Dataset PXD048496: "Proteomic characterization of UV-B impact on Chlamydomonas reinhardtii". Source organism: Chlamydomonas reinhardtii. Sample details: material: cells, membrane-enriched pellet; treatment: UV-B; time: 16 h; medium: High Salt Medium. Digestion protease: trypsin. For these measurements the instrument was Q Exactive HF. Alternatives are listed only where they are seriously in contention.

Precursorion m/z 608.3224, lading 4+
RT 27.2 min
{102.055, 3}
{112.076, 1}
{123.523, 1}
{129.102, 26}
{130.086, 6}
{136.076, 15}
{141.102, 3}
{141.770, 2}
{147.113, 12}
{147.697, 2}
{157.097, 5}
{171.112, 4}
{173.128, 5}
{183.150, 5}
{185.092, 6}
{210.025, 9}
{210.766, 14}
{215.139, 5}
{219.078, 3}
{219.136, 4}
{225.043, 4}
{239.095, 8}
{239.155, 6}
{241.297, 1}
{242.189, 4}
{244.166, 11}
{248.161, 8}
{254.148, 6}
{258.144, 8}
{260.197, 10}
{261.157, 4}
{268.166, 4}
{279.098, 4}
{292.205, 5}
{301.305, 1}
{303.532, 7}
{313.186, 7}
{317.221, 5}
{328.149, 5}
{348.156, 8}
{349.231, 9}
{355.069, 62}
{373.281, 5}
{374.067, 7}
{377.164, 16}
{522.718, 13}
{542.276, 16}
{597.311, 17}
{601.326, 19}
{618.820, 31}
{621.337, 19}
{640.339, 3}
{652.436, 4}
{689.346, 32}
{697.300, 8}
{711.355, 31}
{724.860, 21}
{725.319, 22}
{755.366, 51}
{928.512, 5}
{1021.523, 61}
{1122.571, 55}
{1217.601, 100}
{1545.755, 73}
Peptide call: SPLKFPSKPAVSEEC(cam)RDLIEK
Est. probability: 90%
Formula: C107H176N28O34S
Error: -0.8 ppm
Backbone bonds with an ion: 6 of 20
Taxon: Chlamydomonas reinhardtii
Neutral mass: 2429.260 Da
Order not fixed by the main ion series: S1-P2, L3-K8, V11-L18, I19-E20
Assigned peaks: [(1545.76, "y13"), (1021.52, "b18(2+)"), (689.35, "y11(2+)"), (129.10, "y1-18"), (724.86, "y12(2+)"), (147.11, "y1"), (258.14, "y2-18"), (313.19, "PSK internal"), (130.09, "y1-17"), (185.09, "b2"), (157.10, "a2"), (268.17, "PAV internal"), (102.06, "E immonium")]